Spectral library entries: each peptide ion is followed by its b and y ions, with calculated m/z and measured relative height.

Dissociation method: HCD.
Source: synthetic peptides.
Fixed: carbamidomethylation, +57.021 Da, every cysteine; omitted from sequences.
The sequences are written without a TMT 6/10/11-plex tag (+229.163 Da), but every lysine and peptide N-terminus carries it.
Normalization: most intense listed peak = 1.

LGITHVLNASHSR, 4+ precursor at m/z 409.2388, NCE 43
175.119/0.32 (y1)
200.109/0.17 (y3^2+)
243.625/0.04 (y4^2+)
262.151/0.48 (y2)
279.143/0.02 (y5^2+)
336.165/0.02 (y6^2+)
343.254/0.35 (b1)
376.237/0.38 (b5^2+)
399.210/0.29 (y3)
400.276/1.00 (b2)
425.771/0.06 (b6^2+)
486.242/0.17 (y4)
513.360/0.43 (b3)
557.279/0.11 (y5)
614.407/0.50 (b4)
671.322/0.14 (y6)
751.466/0.06 (b5)
784.406/0.09 (y7)
883.474/0.03 (y8)

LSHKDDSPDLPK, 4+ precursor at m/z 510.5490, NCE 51
237.168/0.27 (y2^2+)
284.176/0.11 (b3^2+)
308.873/0.05 (b4^3+)
343.254/0.21 (b1)
347.215/0.18 (b5^3+)
376.276/0.88 (y1)
385.557/0.20 (b6^3+)
414.568/0.04 (b7^3+)
430.286/0.34 (b2)
462.805/0.06 (b4^2+)
473.328/1.00 (y2)
520.319/0.12 (b5^2+)
567.345/0.06 (b3)
577.832/0.34 (b6^2+)
586.413/0.03 (y3)
621.348/0.04 (b7^2+)
701.440/0.01 (y4)
727.388/0.03 (b9^2+)
885.524/0.01 (y6)
1000.551/0.02 (y7)

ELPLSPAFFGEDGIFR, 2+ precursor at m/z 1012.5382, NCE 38
175.119/0.13 (y1)
322.187/0.03 (y2)
359.213/1.00 (b1)
472.297/0.49 (b2)
492.293/0.68 (y4)
569.350/0.08 (b3)
607.320/0.07 (y5)
682.434/0.10 (b4)
769.466/0.11 (b5)
793.384/0.04 (y7)
937.556/0.04 (b7)
940.452/0.03 (y8)
1084.624/0.02 (b8)
1087.521/0.03 (y9)
1158.558/0.02 (y10)
1255.611/0.12 (y11)
1342.643/0.05 (y12)
1455.727/0.02 (y13)
1552.779/0.13 (y14)
1665.864/0.02 (y15)

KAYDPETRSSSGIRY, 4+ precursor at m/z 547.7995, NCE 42
182.081/0.07 (y1)
294.218/0.04 (b1^2+)
329.736/0.06 (b2^2+)
338.182/0.02 (y2)
411.268/0.08 (b3^2+)
451.266/0.01 (y3)
463.246/0.01 (y8^2+)
468.781/1.00 (b4^2+)
473.938/0.01 (b8^3+)
508.288/0.03 (y4)
513.770/0.19 (y9^2+)
517.308/0.03 (b5^2+)
560.970/0.01 (b11^3+)
578.291/0.01 (y10^2+)
579.977/0.05 (b12^3+)
581.829/0.11 (b6^2+)
587.428/0.01 (b1)
595.320/0.03 (y5)
617.672/0.01 (b13^3+)
626.818/0.42 (y11^2+)
632.353/0.01 (b7^2+)
682.352/0.04 (y6)
769.384/0.10 (y7)
936.555/0.02 (b4)

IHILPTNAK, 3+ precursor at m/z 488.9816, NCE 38
240.660/0.12 (b2^2+)
297.202/0.10 (b3^2+)
343.254/0.19 (b1)
353.744/0.02 (b4^2+)
376.276/0.24 (y1)
380.232/0.11 (y5^2+)
436.774/0.01 (y6^2+)
447.313/0.17 (y2)
480.313/1.00 (b2)
545.335/0.01 (b8^2+)
561.356/0.31 (y3)
593.397/0.37 (b3)
662.403/0.22 (y4)
706.481/0.14 (b4)
759.456/0.29 (y5)
872.540/0.01 (y6)

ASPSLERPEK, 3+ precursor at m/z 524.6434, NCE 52
301.207/0.69 (b1)
301.689/0.05 (y3^2+)
376.276/0.65 (y1)
379.740/0.04 (y4^2+)
388.239/1.00 (b2)
485.292/0.04 (b3)
505.318/0.33 (y2)
544.319/0.36 (y7^2+)
572.324/0.72 (b4)
592.845/0.03 (y8^2+)
602.371/0.67 (y3)
685.408/0.13 (b5)
814.451/0.11 (b6)

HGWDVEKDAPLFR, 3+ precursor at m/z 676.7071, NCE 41
175.119/0.52 (y1)
184.118/0.03 (b1^2+)
305.669/0.02 (b3^2+)
322.187/0.05 (y2)
363.182/0.16 (b4^2+)
367.229/0.23 (b1)
412.716/0.01 (b5^2+)
424.251/0.10 (b2)
477.238/0.02 (b6^2+)
532.324/0.16 (y4)
538.327/0.05 (y7^2+)
603.361/1.00 (y5)
610.330/0.06 (b3)
652.382/0.12 (y9^2+)
655.867/0.02 (b7^2+)
713.380/0.30 (b8^2+)
718.388/0.07 (y6)
725.357/0.30 (b4)
748.899/0.11 (b9^2+)
797.425/0.04 (b10^2+)
824.425/0.05 (b5)
831.446/0.10 (y12^2+)
853.967/0.02 (b11^2+)
927.501/0.03 (b12^2+)
953.468/0.05 (b6)
1075.646/0.03 (y7)
1661.885/0.02 (y12)

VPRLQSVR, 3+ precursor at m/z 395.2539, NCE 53
175.119/0.83 (y1)
274.187/0.09 (y2)
291.700/0.22 (b3^2+)
329.239/1.00 (b1)
348.242/0.01 (b4^2+)
361.219/0.15 (y3)
412.271/0.01 (b5^2+)
426.291/0.02 (b2)
428.262/0.03 (y7^2+)
489.278/0.09 (y4)
602.362/0.10 (y5)

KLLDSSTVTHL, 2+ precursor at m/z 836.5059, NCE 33
269.161/0.98 (y2)
370.208/0.57 (y3)
469.277/0.06 (y4)
551.847/0.09 (b6^2+)
570.325/0.04 (y5)
587.428/0.13 (b1)
602.371/0.47 (b7^2+)
651.905/0.53 (b8^2+)
700.512/0.07 (b2)
702.429/1.00 (b9^2+)
744.389/0.18 (y7)
770.959/0.64 (b10^2+)
859.416/0.04 (y8)
928.623/0.42 (b4)
1015.655/0.05 (b5)
1085.584/0.03 (y10)
1102.687/0.05 (b6)
1203.735/0.16 (b7)
1302.803/0.33 (b8)
1403.851/0.37 (b9)

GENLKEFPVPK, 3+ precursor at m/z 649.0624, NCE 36
237.168/0.02 (y2^2+)
287.192/0.02 (b1)
376.276/0.07 (y1)
416.234/0.06 (b2)
473.328/1.00 (y2)
500.813/0.14 (b5^2+)
530.277/0.07 (b3)
565.335/0.51 (b6^2+)
572.397/0.05 (y3)
638.869/0.52 (b7^2+)
651.913/0.04 (y7^2+)
669.450/0.31 (y4)
687.395/0.14 (b8^2+)
708.455/0.03 (y8^2+)
736.929/0.27 (b9^2+)
765.476/0.04 (y9^2+)
816.518/0.11 (y5)
829.998/0.01 (y10^2+)
945.561/0.05 (y6)
1000.619/0.02 (b5)
1129.662/0.05 (b6)
1276.730/0.05 (b7)
1373.783/0.02 (b8)
1472.851/0.05 (b9)

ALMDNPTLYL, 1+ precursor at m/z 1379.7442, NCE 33
301.207/0.39 (b1)
414.291/0.45 (b2)
545.332/0.24 (b3)
660.359/1.00 (b4)
774.402/0.57 (b5)
871.455/0.09 (b6)
972.502/0.21 (b7)
1085.586/0.13 (b8)

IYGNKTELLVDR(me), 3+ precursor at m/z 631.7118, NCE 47
189.135/1.00 (y1)
304.162/0.05 (y2)
343.254/0.23 (b1)
403.230/0.05 (y3)
506.318/0.07 (b2)
516.314/0.04 (y4)
517.824/0.04 (b5^2+)
563.339/0.06 (b3)
568.347/0.07 (b6^2+)
629.398/0.10 (y5)
632.869/0.28 (b7^2+)
677.382/0.06 (b4)
689.411/0.07 (b8^2+)
694.409/0.11 (y10^2+)
758.441/0.04 (y6)
775.941/0.06 (y11^2+)
859.488/0.06 (y7)